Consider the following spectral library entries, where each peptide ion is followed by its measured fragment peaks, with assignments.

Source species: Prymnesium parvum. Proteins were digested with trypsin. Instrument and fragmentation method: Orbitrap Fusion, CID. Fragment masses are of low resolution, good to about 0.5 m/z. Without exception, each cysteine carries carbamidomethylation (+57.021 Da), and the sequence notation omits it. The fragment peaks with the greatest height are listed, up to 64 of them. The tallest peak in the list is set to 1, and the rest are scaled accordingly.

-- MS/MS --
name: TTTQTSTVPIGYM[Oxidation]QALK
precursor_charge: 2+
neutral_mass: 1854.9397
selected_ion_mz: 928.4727
n	peak_mz	Height	Annotation
1	293.1	0.018
2	489.4	0.022
3	533.1	0.024	b5
4	538.3	0.021
5	591.3	0.032
6	606.4	0.022	y5
7	633.3	0.029
8	634.4	0.025
9	635.4	0.021
10	636.4	0.049
11	640.4	0.025
12	651.1	0.026
13	667.3	0.046
14	668.2	0.055
15	668.7	0.017
16	669.4	0.072
17	674.3	0.018
18	703.3	0.021	b7-H2O
19	724.3	0.021
20	754.3	0.023
21	758.3	0.024
22	759.1	0.022
23	766.2	0.052
24	766.6	0.046
25	767.2	0.055
26	777.3	0.020
27	781.4	0.029
28	782.3	0.028
29	784.4	0.261
30	785.4	0.057
31	802.4	0.256	b8-H2O
32	803.3	0.042
33	803.7	0.054
34	819.8	0.018
35	820.4	0.199	b8
36	821.4	0.041	b8 M+1
37	826.5	0.045	y7
38	827.4	0.058	y15²⁺
39	876.5	0.027
40	880.1	0.020
41	897.0	0.032
42	910.5	0.109
43	910.9	0.078
44	911.4	0.042
45	919.5	0.036	precursor-H2O²⁺
46	919.9	0.042
47	972.6	0.019
48	1012.6	0.022	b10-H2O
49	1013.6	0.018
50	1030.6	0.023	b10
51	1036.6	1.000	y9
52	1037.6	0.488	y9 M+1
53	1135.6	0.056	y10
54	1135.9	0.019
55	1136.5	0.033
56	1236.4	0.017
57	1236.8	0.046	y11
58	1237.7	0.035	y11 M+1
59	1250.5	0.018
60	1323.7	0.045	y12
61	1324.7	0.032	y12 M+1
62	1397.6	0.018	b13
63	1424.8	0.017
64	1709.8	0.017	b16
Estimated confidence: 99%

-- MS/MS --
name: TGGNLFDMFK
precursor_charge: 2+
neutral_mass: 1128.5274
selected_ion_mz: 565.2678
n	peak_mz	Height	Annotation
1	204.1	0.045
2	216.1	0.053	b3
3	269.1	0.126
4	277.1	0.065	y2-NH3
5	294.2	0.168	y2
6	313.2	0.087	b4-NH3
7	330.2	0.115	b4
8	330.7	0.062
9	356.2	0.083
10	395.3	0.059
11	398.2	0.176
12	408.2	0.079	y3-NH3
13	412.3	0.041
14	415.2	0.060
15	425.2	0.221	y3
16	426.2	0.249	b5-NH3
17	428.2	0.144
18	432.2	0.854
19	443.2	0.221	b5
20	445.6	0.066
21	446.2	0.130
22	448.6	0.042
23	487.8	0.193
24	517.8	0.040
25	520.3	0.054
26	528.3	0.052
27	540.3	0.291	y4
28	543.3	0.140
29	545.2	0.050
30	547.1	0.077
31	552.9	0.042
32	553.5	0.039
33	555.7	0.065
34	556.3	0.517	precursor-H2O²⁺
35	556.8	0.129
36	558.9	0.059
37	573.3	0.067	b6-NH3
38	585.3	0.107
39	590.3	0.096	b6
40	602.1	0.047
41	624.3	0.094
42	635.3	0.095
43	635.8	0.052
44	660.4	0.084
45	687.4	1.000	y5
46	688.3	0.079
47	697.1	0.041
48	698.4	0.542
49	705.3	0.086	b7
50	708.9	0.049
51	709.4	0.091
52	717.3	0.063
53	758.6	0.043
54	774.4	0.144
55	800.4	0.327	y6
56	801.5	0.039	y6 M+1
57	802.6	0.056
58	819.4	0.074	b8-NH3
59	861.4	0.234
60	914.5	0.115	y7
61	926.5	0.071
62	971.5	0.329	y8
63	983.5	0.072	b9
64	1028.6	0.058	y9
Estimated confidence: 99%

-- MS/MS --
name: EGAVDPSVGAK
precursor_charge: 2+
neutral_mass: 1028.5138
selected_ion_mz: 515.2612
n	peak_mz	Height	Annotation
1	158.2	0.020
2	175.2	0.103
3	187.1	0.020	b2
4	210.1	0.089
5	212.0	0.021
6	215.1	0.033
7	218.2	0.022	y2
8	228.1	0.092
9	240.1	0.026	b3-H2O
10	256.2	0.096
11	258.1	0.081	b3
12	260.2	0.036
13	271.1	0.040
14	275.2	0.070	y3
15	286.2	0.037
16	289.2	0.042
17	298.3	0.031
18	311.2	0.474
19	313.1	0.032
20	329.2	0.043	a4
21	331.1	0.417
22	338.3	0.029
23	339.2	0.376	b4-H2O
24	341.2	0.067
25	342.2	0.052
26	357.2	0.057
27	369.3	0.063
28	386.8	0.028	y8²⁺
29	391.6	0.036
30	392.1	0.038
31	392.7	0.027
32	402.1	0.068
33	419.2	0.026
34	422.2	0.022
35	453.3	0.021
36	454.2	0.664	b5-H2O
37	469.7	0.030
38	472.2	0.059	b5
39	479.8	0.028
40	480.3	0.070
41	483.2	0.025
42	485.3	0.021
43	489.2	0.033
44	493.3	0.046
45	497.3	0.299
46	498.3	0.206
47	505.6	0.112
48	506.2	0.614	precursor-H2O²⁺
49	506.8	0.045
50	509.2	0.026
51	558.4	0.949	y6
52	559.0	0.036
53	642.3	0.027
54	670.3	0.026
55	673.0	0.059
56	673.4	1.000	y7
57	674.1	0.029
58	719.3	0.079
59	737.6	0.020
60	747.2	0.021
61	772.5	0.147	y8
62	782.4	0.028
63	843.5	0.029	y9
64	854.3	0.024
Estimated confidence: 99%